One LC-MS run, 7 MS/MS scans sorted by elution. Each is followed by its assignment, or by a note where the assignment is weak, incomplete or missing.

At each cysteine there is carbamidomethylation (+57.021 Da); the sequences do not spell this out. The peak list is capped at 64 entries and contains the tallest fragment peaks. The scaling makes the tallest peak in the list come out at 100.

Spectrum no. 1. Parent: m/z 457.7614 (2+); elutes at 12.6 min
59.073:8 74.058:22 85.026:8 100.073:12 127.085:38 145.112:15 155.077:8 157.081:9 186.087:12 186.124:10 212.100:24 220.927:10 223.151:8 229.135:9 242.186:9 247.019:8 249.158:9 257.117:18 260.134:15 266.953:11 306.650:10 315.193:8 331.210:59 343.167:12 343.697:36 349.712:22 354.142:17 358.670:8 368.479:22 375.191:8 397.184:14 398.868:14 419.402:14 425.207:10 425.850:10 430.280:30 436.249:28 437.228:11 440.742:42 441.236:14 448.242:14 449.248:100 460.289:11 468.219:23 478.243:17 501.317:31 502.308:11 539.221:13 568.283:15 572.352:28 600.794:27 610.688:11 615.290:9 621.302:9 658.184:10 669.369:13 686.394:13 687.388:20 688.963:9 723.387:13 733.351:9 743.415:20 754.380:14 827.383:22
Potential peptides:
  K[Carbamyl]GNAAVGVR: 0.80
  [Carbamyl]-KGNAAVGVR: 0.05
The doubt is over which residue is modified.
Precursor neutral mass: 913.508 Da
Peak assignments, taking the likeliest candidate: b2-NH3+ (212.100), y3+ (331.210), b3+ (343.167), y7++ (343.697), b4-NH3+ (397.184), y4+ (430.280), parent-NH3++ (449.248), b5-NH3+ (468.219), y5+ (501.317), y6+ (572.352), y7-NH3+ (669.369), y7+ (686.394), b8-NH3+ (723.387), y8+ (743.415)

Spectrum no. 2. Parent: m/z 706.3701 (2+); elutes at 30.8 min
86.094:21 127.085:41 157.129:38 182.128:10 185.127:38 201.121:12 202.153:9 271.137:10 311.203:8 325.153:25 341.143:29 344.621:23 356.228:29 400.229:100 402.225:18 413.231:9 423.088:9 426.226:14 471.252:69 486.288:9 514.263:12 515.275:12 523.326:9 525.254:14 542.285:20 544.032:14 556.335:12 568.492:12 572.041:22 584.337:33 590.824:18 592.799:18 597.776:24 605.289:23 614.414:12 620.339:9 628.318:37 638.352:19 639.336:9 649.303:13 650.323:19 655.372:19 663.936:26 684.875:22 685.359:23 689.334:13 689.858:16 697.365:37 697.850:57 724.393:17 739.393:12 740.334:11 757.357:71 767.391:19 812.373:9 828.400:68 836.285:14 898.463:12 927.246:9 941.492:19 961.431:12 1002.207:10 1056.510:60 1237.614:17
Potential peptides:
  IAK[Carbamyl]DLAENNPGAR: 0.80
  [Carbamyl]-IAKDLAENNPGAR: 0.10
The doubt is over which residue is modified.
Precursor neutral mass: 1410.726 Da
Peak assignments, taking the likeliest candidate: immonium L/I (86.094), b2+ (185.127), b3+ (356.228), y4+ (400.229), b4+ (471.252), y5+ (514.263), b5+ (584.337), y6+ (628.318), b6-NH3+ (638.352), b6+ (655.372), parent-H2O++ (697.365), parent-NH3++ (697.850), y7-NH3+ (740.334), y7+ (757.357), b7-NH3+ (767.391), y8+ (828.400), b8+ (898.463), y9+ (941.492), y10+ (1056.510), b12+ (1237.614)

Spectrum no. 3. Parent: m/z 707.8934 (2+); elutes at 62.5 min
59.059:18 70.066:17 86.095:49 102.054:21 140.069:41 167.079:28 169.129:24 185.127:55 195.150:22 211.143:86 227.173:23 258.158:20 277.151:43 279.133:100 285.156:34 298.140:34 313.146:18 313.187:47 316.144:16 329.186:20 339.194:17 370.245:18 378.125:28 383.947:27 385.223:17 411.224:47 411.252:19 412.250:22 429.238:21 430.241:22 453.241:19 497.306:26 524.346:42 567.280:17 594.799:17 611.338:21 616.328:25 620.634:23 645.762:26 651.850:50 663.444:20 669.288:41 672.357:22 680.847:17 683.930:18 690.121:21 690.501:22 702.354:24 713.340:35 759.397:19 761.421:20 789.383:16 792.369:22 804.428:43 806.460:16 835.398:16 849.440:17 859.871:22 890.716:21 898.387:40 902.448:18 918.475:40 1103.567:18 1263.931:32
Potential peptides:
  VAAAALNPVDFK[Carbamyl]R: 0.25
  none of these: 0.75
Precursor neutral mass: 1413.772 Da
Peak assignments: immonium P (70.066), immonium L/I (86.095), b4+ (313.187), b6+ (497.306), y6+ (804.428), y7+ (918.475)

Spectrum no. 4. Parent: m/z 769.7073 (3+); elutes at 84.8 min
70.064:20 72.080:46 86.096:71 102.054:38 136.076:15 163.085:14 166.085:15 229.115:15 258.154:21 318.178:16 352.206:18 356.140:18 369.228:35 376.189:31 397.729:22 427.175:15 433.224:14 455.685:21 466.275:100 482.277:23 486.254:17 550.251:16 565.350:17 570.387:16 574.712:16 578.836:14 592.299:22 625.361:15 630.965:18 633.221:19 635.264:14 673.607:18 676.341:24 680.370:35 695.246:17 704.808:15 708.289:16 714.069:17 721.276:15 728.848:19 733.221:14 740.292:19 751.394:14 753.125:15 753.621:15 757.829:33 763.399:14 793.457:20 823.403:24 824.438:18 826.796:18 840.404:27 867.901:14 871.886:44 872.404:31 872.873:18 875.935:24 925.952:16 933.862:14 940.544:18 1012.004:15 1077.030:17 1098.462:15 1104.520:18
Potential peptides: no confident match
Precursor neutral mass: 2306.100 Da

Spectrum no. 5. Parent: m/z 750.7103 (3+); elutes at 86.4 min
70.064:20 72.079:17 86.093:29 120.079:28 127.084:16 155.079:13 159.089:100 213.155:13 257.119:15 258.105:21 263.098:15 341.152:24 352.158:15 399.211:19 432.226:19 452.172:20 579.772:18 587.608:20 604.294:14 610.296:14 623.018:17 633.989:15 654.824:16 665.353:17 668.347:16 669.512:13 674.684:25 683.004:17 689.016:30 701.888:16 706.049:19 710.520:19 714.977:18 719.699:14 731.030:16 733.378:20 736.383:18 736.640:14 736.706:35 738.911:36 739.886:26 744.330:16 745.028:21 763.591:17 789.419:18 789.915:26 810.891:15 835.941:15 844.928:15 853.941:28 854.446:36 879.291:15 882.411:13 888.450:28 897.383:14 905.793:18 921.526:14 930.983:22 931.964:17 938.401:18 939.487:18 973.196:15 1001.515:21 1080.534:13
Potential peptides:
  ADWK[Carbamyl]ETPAAHVIELDVPGMK: 0.40
  none of these: 0.60
Precursor neutral mass: 2249.109 Da
Peak assignments: immonium P (70.064), immonium V (72.079), immonium W (159.089), y4+ (432.226), y14++ (738.911), parent-NH3+++ (745.028), y15++ (789.419), y15++ isotope (789.915), y16-H2O++ (844.928), y16++ (853.941), y16++ isotope (854.446), y8+ (888.450), y17-NH3++ (930.983), y17++ (939.487), y9+ (1001.515)

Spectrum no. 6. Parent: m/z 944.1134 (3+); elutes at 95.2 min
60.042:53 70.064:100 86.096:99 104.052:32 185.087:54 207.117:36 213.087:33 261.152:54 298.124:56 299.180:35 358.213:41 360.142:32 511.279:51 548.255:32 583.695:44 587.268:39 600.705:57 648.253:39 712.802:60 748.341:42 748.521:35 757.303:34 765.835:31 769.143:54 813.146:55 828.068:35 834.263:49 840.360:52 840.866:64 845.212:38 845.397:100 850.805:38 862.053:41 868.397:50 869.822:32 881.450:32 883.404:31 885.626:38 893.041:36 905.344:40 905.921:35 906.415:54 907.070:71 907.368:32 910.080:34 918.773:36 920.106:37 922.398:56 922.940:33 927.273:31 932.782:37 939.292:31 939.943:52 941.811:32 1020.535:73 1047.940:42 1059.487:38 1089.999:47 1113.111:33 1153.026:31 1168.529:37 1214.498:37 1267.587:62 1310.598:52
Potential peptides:
  LPSPMGESAVDCGSLSSLPDVSFTIGGK, carrying a sodium ion in place of a proton (+21.982 Da) at an undetermined site: 0.40
  none of these: 0.60
Precursor neutral mass: 2829.318 Da
Peak assignments: immonium P (70.064), immonium L/I (86.096), immonium M (104.052), y3+ (261.152), y27+++ (906.415), y10+ (1020.535), y23++ (1153.026), y26++ (1310.598)

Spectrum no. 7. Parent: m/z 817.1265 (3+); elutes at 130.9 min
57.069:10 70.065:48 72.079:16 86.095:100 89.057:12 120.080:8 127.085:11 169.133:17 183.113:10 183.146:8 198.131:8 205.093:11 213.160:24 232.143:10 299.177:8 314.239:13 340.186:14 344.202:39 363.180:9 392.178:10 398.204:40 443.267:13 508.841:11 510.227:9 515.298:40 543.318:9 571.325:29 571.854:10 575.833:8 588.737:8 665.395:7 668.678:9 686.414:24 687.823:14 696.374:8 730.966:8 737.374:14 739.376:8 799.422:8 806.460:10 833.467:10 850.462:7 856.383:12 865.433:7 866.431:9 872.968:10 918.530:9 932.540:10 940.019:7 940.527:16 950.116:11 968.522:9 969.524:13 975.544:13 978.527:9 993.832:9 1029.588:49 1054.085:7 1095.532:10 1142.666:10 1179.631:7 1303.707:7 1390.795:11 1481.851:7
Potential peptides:
  LVMVGAPEK[Carbamyl]PLELPVFPLLMGR: 0.90
Modified residues: carbamylation on K9
Molecular formula: C114H189N27O28S2
Explained intensity: 55%
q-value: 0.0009
Precursor neutral mass: 2448.358 Da
Peak assignments: immonium P (70.065), immonium V (72.079), immonium L/I (86.095), immonium F (120.080), b2+ (213.160), y2+ (232.143), PLE internal (340.186), b3+ (344.202), y3+ (363.180), PEK[Carbamyl] internal (398.204), b4+ (443.267), y9++ (515.298), b6+ (571.325), y7+ (833.467), y8+ (932.540), y16++ (940.019), a9+ (940.527), b9+ (968.522), y17++ (975.544), y9+ (1029.588), y10+ (1142.666), y13+ (1481.851)

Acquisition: Sample source (organism): Morus alba. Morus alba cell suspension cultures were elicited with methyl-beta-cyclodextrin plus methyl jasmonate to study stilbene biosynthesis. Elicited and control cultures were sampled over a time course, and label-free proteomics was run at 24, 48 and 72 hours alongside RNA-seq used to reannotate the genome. Sample details: material: suspension culture cells; extract: total protein, phenol extraction, tryptic digest. Digestion enzyme: trypsin. Instrument: 6550 iFunnel Q-TOF LC/MS (fragmentation by CID).